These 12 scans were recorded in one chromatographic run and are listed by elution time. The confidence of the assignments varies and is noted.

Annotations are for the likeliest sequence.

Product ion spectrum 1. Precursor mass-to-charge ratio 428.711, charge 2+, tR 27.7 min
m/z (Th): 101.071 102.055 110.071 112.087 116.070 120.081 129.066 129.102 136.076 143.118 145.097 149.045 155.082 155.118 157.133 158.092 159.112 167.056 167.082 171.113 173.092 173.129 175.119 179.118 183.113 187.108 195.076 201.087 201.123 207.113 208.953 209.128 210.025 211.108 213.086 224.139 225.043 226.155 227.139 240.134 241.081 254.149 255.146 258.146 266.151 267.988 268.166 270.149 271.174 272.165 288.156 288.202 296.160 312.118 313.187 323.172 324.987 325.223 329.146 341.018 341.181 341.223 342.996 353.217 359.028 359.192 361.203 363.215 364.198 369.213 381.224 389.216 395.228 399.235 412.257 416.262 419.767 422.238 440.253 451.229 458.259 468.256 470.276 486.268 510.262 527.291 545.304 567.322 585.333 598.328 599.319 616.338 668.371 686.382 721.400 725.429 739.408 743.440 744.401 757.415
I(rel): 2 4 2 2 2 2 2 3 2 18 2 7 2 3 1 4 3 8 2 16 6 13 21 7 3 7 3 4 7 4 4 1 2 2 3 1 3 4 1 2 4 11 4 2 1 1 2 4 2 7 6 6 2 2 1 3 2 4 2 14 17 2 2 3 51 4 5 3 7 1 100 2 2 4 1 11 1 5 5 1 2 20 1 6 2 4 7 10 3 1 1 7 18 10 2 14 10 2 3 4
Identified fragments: none made
Possible identities: unassigned

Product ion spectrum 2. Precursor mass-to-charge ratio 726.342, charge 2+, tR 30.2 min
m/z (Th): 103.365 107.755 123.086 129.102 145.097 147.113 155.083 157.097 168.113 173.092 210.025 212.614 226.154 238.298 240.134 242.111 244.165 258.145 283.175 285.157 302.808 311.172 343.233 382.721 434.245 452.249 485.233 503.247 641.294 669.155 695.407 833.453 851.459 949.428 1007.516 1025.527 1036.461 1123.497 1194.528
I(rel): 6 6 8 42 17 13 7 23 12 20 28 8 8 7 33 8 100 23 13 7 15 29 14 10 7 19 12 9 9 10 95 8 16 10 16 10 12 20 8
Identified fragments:
mz,ion
147.11,y1 +K
244.17,y2 +P
343.23,y3 +V
695.41,y7
949.43,y9 +SS[Phospho]
1036.46,y10 +S
1123.50,y11 +S
1194.53,y12 +A
157.10,b2 +GV
258.15,b3 +T
503.25,b6 +ASS
226.15,y2-H2O
382.72,y8-H3PO4^2
851.46,y9-H3PO4
1025.53,y11-H3PO4
240.13,b3-H2O
311.17,b4-H2O
485.23,b6-H2O
129.10,a2
145.10,int TA-CO
155.08,int TA-H2O
173.09,int TA
452.25,int PPASV
Possible identities: {"GVTASSSS[Phospho]PPASVPK": "fairly confident, 90%", "GVTASSS[Phospho]SPPASVPK": "doubtful, 5%"}
Localization is not certain.

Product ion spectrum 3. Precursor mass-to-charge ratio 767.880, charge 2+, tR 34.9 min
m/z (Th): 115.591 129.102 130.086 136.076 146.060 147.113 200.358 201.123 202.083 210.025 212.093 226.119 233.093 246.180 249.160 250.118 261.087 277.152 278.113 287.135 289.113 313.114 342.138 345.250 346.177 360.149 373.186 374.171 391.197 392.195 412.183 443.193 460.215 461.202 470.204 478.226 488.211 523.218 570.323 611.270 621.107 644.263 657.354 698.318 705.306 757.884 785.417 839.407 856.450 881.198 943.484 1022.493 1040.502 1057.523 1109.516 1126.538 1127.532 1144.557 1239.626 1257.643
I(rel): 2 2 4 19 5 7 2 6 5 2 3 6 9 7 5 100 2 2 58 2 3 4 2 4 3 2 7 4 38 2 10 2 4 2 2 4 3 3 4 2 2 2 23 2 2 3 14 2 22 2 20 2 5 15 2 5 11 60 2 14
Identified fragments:
mz,ion
147.11,y1 +K
246.18,y2 +V
345.25,y3 +V
570.32,y6 +N[Ammonia-loss]GA
657.35,y7 +S
785.42,y8 +Q
856.45,y9 +A
943.48,y10 +S
1057.52,y11 +N
1144.56,y12 +S
1257.64,y13 +I
278.11,b2 +NY
391.20,b3 +I
478.23,b4 +S
129.10,y1-H2O
130.09,y1-NH3
1040.50,y11-NH3
1126.54,y12-H2O
1127.53,y12-NH3
1239.63,y13-H2O
261.09,b2-NH3
373.19,b3-H2O
374.17,b3-NH3
460.22,b4-H2O
461.20,b4-NH3
250.12,a2
201.12,int IS
202.08,int SN
249.16,int YI-CO
277.15,int YI
287.14,int SAQ
289.11,int SNS
313.11,int QSN[Ammonia-loss]
360.15,int SNSA
136.08,imm(Y)
Possible identities: {"NYISNSAQSN[Ammonia-loss]GAVVK": "leaning, 70%", "another sequence or form": "doubtful, 30%"}

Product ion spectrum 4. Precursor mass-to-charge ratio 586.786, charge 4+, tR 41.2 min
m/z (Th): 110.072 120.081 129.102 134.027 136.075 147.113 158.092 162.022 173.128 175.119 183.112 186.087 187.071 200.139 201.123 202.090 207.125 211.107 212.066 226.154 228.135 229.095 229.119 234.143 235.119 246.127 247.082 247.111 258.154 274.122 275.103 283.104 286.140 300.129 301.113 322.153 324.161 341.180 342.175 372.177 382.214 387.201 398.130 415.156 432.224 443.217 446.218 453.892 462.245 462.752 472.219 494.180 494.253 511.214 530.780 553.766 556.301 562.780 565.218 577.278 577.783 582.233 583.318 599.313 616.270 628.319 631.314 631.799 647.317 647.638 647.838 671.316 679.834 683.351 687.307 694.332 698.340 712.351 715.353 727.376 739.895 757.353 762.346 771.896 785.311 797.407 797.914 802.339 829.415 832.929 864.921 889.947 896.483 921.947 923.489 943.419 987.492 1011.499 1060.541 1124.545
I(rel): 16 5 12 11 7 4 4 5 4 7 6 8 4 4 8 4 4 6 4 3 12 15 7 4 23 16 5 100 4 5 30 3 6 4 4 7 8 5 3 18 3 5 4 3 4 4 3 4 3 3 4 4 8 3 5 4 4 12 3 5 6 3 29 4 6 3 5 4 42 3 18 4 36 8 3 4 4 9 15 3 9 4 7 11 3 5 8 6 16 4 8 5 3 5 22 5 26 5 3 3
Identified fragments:
mz,ion
175.12,y1 +R
322.15,y2 +M[Oxidation]
647.32,y5 +PVE
324.16,y5^2
762.35,y6 +D
987.49,y8 +PK
494.25,y8^2
1124.55,y9 +H
562.78,y9^2
631.31,y10^2 +H
679.83,y11^2 +P
715.35,y12^2 +A
771.90,y13^2 +L
829.42,y14^2 +D
864.92,y15^2 +A
921.95,y16^2 +N
274.12,b2 +C[Carbamidomethyl]L
387.20,b3 +L
616.27,b5 +N[Deamidated]N
687.31,b6 +A
802.34,b7 +D
158.09,y1-NH3
258.15,y2-CH4SO
583.32,y5-CH4SO
923.49,y8-CH4SO
530.78,y9-CH4SO^2
553.77,y9-H2O^2
599.31,y10-CH4SO^2
647.84,y11-CH4SO^2
671.32,y11-NH3^2
683.35,y12-CH4SO^2
739.90,y13-CH4SO^2
797.41,y14-CH4SO^2
832.93,y15-CH4SO^2
889.95,y16-CH4SO^2
785.31,b7-NH3
246.13,a2
301.11,int N[Deamidated]NA
341.18,int PKD
372.18,int PHH
443.22,int APHH
712.35,int PHHPKD
110.07,imm(H)
797.91,y14-CH4SO^2 M+1
Possible identities: {"C[Carbamidomethyl]LLN[Deamidated]NADLAPHHPKDPVEM[Oxidation]R": "fairly confident, 85%", "C[Carbamidomethyl]LLNN[Deamidated]ADLAPHHPKDPVEM[Oxidation]R": "doubtful, 15%"}
Localization is not certain.

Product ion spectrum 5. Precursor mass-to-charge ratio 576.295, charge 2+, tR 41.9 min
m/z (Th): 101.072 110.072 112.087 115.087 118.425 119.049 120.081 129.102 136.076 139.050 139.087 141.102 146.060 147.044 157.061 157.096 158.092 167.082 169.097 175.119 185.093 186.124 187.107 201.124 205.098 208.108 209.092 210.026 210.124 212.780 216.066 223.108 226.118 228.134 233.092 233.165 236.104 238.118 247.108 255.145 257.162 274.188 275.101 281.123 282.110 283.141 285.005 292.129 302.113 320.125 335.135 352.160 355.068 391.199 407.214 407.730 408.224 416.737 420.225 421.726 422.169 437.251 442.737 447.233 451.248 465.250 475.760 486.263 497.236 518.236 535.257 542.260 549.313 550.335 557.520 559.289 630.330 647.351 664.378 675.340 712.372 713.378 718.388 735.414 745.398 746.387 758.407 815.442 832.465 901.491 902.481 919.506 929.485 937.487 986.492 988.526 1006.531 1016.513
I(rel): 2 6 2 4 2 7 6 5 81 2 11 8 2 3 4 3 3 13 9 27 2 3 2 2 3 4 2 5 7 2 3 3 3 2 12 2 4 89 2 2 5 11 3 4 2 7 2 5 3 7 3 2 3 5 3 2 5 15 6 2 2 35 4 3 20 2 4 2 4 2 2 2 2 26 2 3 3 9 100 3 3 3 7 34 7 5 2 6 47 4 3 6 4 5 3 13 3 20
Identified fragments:
mz,ion
175.12,y1 +R
274.19,y2 +V
437.25,y3 +Y
550.34,y4 +L
664.38,y5 +N
735.41,y6 +A
832.47,y7 +P
416.74,y7^2
919.51,y8 +S
988.53,y9 +S[Dehydrated]
233.09,b2 +YS[Dehydrated]
320.13,b3 +S
158.09,y1-NH3
257.16,y2-NH3
420.23,y3-NH3
647.35,y5-NH3
718.39,y6-NH3
815.44,y7-NH3
408.22,y7-NH3^2
901.49,y8-H2O
902.48,y8-NH3
451.25,y8-H2O^2
302.11,b3-H2O
205.10,a2
292.13,a3
139.05,int S[Dehydrated]S-H2O
141.10,int PA-CO
157.06,int S[Dehydrated]S
157.10,int SP-CO
167.08,int SP-H2O
169.10,int PA
185.09,int SP
228.13,int NL
283.14,int PAN
391.20,int NLY
559.29,int PANLY
112.09,imm(R-NH3)
136.08,imm(Y)
Possible identities: {"YS[Dehydrated]SPANLYVR": "leaning, 80%", "YSS[Dehydrated]PANLYVR": "doubtful, 10%"}
Localization is not certain.

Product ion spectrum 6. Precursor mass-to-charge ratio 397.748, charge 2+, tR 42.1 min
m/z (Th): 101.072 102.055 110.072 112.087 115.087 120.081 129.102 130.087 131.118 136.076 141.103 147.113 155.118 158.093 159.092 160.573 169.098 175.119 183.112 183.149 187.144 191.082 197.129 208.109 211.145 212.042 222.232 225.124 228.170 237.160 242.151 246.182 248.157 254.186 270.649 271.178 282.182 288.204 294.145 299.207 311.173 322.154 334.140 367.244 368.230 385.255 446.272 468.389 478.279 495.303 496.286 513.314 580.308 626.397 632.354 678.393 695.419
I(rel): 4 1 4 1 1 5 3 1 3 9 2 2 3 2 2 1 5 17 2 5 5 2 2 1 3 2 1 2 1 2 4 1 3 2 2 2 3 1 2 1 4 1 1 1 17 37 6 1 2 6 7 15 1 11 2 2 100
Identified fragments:
mz,ion
175.12,y1 +R
288.20,y2 +L
385.26,y3 +P
513.31,y5 +AG
695.42,y7 +T[Dehydrated]V
183.11,b2 +VT[Dehydrated]
282.18,b3 +V
158.09,y1-NH3
271.18,y2-NH3
367.24,y3-H2O
368.23,y3-NH3
496.29,y5-NH3
678.39,y7-NH3
155.12,a2
254.19,a3
183.15,int PL-CO
211.15,int PL
311.17,int T[Dehydrated]VAG
112.09,imm(R-NH3)
Possible identities: {"VT[Dehydrated]VAGPLR": "fairly confident, 90%"}

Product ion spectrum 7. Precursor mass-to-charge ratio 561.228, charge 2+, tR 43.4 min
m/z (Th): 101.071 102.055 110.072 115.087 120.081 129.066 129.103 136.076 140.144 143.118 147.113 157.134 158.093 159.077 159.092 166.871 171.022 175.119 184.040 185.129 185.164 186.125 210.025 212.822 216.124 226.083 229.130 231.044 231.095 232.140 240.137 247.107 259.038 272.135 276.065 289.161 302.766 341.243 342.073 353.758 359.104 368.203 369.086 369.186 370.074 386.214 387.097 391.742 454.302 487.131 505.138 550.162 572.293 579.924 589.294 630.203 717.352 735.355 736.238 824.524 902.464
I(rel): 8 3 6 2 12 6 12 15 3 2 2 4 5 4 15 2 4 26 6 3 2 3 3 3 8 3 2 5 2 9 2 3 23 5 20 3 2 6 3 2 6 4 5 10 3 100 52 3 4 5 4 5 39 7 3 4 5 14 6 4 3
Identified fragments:
mz,ion
175.12,y1 +R
289.16,y2 +N
386.21,y3 +P
572.29,y4 +W
735.36,y5 +Y
259.04,b2 +C[Pyro-carbamidomethyl]D
387.10,b3 +Q
550.16,b4 +Y
736.24,b5 +W
158.09,y1-NH3
272.14,y2-NH3
368.20,y3-H2O
369.19,y3-NH3
369.09,b3-H2O
370.07,b3-NH3
231.04,a2
359.10,a3
101.07,imm(Q)
136.08,imm(Y)
159.09,imm(W)
Possible identities: {"C[Pyro-carbamidomethyl]DQYWPNR": "leaning, 75%", "another sequence or form": "doubtful, 25%"}

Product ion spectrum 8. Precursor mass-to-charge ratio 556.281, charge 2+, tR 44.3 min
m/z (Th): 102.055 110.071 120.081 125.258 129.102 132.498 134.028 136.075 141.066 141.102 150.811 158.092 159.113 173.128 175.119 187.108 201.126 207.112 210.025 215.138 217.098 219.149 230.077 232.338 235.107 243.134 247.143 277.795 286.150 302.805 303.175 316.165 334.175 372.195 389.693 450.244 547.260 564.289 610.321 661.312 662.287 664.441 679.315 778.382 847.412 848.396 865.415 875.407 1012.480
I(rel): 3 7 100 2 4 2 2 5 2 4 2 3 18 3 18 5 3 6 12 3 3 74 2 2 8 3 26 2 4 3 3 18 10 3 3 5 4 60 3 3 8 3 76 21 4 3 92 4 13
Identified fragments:
mz,ion
175.12,y1 +R
303.18,y2 +Q
450.24,y3 +F
564.29,y4 +N
679.32,y5 +N[Deamidated]
778.38,y6 +V
389.69,y6^2
865.42,y7 +S
1012.48,y8 +F
247.14,b2 +VF
334.18,b3 +S
158.09,y1-NH3
286.15,y2-NH3
547.26,y4-NH3
662.29,y5-NH3
847.41,y7-H2O
848.40,y7-NH3
316.17,b3-H2O
219.15,a2
159.11,int SV-CO
187.11,int SV
207.11,int FS-CO
217.10,int FS-H2O
230.08,int N[Deamidated]N
235.11,int FS
120.08,imm(F)
Possible identities: {"VFSVN[Deamidated]NFQR": "confident, 99%"}

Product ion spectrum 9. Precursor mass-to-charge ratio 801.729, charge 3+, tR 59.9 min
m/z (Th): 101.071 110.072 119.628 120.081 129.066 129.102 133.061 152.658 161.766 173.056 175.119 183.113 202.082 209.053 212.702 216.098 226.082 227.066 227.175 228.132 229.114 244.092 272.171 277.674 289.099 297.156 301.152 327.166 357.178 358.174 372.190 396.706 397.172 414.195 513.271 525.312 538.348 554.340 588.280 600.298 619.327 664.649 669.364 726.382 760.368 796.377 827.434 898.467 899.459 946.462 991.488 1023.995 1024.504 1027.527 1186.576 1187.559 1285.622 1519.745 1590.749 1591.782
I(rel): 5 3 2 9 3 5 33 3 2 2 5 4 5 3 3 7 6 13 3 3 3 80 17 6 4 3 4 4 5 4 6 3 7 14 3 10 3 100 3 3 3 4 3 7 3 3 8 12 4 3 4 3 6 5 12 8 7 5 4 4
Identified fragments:
mz,ion
175.12,y1 +R
272.17,y2 +P
554.34,y4 +PK[Carbamidomethyl]
277.67,y4^2
669.36,y5 +D
726.38,y6 +G
827.43,y7 +T
898.47,y8 +A
1186.58,y10 +C[Carbamidomethyl]Q
1285.62,y11 +V
1519.75,y13 +SF
760.37,y13^2
1590.75,y14 +A
1024.00,y20^2
244.09,b2 +DQ
357.18,b3 +I
414.20,b4 +G
513.27,b5 +V
600.30,b6 +S
226.08,b2-H2O
227.07,b2-NH3
397.17,b4-NH3
796.38,b9-NH3
216.10,a2
173.06,int GD
202.08,int SGG
228.13,int GVA
301.15,int QAT
358.17,int QATG
101.07,imm(Q)
120.08,imm(F)
1024.50,y20^2 M+1
Possible identities: {"DQIGVSGGVASFVC[Carbamidomethyl]QATGDPK[Carbamidomethyl]PR": "leaning, 75%", "another sequence or form": "doubtful, 25%"}

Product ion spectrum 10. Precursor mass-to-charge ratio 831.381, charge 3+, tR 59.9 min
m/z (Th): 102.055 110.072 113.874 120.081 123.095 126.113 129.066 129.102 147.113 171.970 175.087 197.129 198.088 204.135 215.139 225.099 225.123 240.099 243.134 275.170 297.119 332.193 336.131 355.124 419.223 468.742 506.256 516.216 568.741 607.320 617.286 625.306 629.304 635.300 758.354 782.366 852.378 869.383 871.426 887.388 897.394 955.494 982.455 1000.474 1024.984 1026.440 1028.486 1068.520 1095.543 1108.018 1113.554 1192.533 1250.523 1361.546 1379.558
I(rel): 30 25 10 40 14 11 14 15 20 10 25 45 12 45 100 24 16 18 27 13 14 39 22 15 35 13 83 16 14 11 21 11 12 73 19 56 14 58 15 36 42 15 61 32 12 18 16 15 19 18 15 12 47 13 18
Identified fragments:
mz,ion
147.11,y1 +K
204.14,y2 +G
275.17,y3 +A
332.19,y4 +G
419.22,y5 +S
506.26,y6 +S
635.30,y7 +E
782.37,y8 +F
897.39,y9 +D
568.74,y11^2 +QE[Dehydrated]
1250.52,y13 +GG
1379.56,y14 +E
243.13,b2 +EI
887.39,b7
1000.47,b8 +L
1113.55,b9 +L
129.10,y1-H2O
617.29,y7-H2O
1361.55,y14-H2O
225.12,b2-H2O
869.38,b7-H2O
982.46,b8-H2O
1095.54,b9-H2O
102.06,a1
215.14,a2
129.07,int GA
240.10,int QE[Dehydrated]
297.12,int GQE[Dehydrated]
355.12,int QE[Dehydrated]D
516.22,int TYHN
110.07,imm(H)
120.08,imm(F)
Possible identities: {"EIETYHNLLEGGQE[Dehydrated]DFESSGAGK": "doubtful, 30%", "EIETYHNLLE[Dehydrated]GGQEDFESSGAGK": "doubtful, 30%", "another sequence or form": "tentative, 40%"}
Localization is not certain.

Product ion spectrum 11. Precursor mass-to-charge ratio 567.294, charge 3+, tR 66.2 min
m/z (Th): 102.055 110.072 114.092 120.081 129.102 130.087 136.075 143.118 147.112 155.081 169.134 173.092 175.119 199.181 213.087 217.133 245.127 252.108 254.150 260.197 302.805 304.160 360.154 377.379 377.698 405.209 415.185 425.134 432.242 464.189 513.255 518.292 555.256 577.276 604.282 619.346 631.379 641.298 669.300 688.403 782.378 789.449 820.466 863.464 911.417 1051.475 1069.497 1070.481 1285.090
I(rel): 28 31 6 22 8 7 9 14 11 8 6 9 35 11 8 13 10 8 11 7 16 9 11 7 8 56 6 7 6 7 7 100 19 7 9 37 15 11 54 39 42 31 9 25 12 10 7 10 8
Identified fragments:
mz,ion
175.12,y1 +R
304.16,y2 +E
405.21,y3 +T
518.29,y4 +I
631.38,y5 +I
688.40,y6 +G
789.45,y7 +T
555.26,b4
669.30,b5 +N
782.38,b6 +I
911.42,b7 +E
1069.50,b9 +TG
1051.48,b9-H2O
114.09,a1
252.11,int HN
102.06,imm(E)
110.07,imm(H)
120.08,imm(F)
Possible identities: {"[Formyl]-LEFHNIETGIITER": "fairly confident, 85%", "another sequence or form": "doubtful, 15%"}

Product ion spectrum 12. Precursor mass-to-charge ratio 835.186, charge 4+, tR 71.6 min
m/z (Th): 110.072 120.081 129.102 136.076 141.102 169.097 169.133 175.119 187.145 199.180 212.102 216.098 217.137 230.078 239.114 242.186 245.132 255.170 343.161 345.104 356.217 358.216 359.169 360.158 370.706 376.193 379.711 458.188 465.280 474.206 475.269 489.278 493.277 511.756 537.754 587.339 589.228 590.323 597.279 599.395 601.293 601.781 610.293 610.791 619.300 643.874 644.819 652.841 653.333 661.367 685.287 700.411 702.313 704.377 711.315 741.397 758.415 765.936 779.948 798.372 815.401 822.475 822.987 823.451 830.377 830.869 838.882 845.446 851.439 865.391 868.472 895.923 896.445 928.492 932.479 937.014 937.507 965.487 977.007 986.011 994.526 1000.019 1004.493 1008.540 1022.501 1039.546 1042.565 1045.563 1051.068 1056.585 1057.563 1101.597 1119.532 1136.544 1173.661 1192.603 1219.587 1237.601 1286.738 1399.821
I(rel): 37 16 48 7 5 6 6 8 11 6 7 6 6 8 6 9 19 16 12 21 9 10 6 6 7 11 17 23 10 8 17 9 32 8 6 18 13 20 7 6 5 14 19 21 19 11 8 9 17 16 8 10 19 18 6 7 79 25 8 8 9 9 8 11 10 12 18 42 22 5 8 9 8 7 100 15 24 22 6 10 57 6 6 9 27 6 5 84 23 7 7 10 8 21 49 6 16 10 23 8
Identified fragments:
mz,ion
175.12,y1 +R
376.19,y3 +NS
489.28,y4 +L
661.37,y6 +AT
758.42,y7 +P
379.71,y7^2
845.45,y8 +S
932.48,y9 +S
1045.56,y10 +L
1173.66,y11 +K
587.34,y11^2
1286.74,y12 +I
643.87,y12^2
1399.82,y13 +L
700.41,y13^2
765.94,y14^2 +M
822.48,y15^2 +I
937.01,y17^2 +ND
994.53,y18^2 +D
1051.07,y19^2 +L
1101.60,y20^2 +T
255.17,b2 +[Formyl]-II
356.22,b3 +T
493.28,b4 +H
590.32,b5 +P
704.38,b6 +N
851.44,b7 +F
965.49,b8 +N
1022.50,b9 +G
511.76,b9^2
1136.54,b10 +N
1237.60,b11 +T
619.30,b11^2
359.17,y3-NH3
370.71,y7-H2O^2
928.49,y17-NH3^2
986.01,y18-NH3^2
1042.57,y19-NH3^2
475.27,b4-H2O
1004.49,b9-H2O
1219.59,b11-H2O
610.29,b11-H2O^2
610.79,b11-NH3^2
838.88,b15-H2O^2
895.92,b16-NH3^2
465.28,a4
141.10,int PA-CO
169.10,int PA
212.10,int PN
216.10,int NT
217.14,int IM-CO
230.08,int DN
239.11,int TH
242.19,int IK
245.13,int IM
343.16,int LDN
345.10,int DND
358.22,int IML
360.16,int DIM
458.19,int LDND
110.07,imm(H)
120.08,imm(F)
Possible identities: {"[Formyl]-IITHPNFNGNTLDNDIMLIKLSSPATLNSR": "leaning, 80%", "another sequence or form": "doubtful, 20%"}

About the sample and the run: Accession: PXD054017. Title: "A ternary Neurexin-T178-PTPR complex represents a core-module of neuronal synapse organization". Species in the dataset: Mus musculus and Rattus norvegicus. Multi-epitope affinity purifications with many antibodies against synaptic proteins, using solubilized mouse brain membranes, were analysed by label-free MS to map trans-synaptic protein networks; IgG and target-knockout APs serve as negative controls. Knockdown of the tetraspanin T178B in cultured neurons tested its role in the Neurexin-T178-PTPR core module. Digestion of the proteins employed trypsin.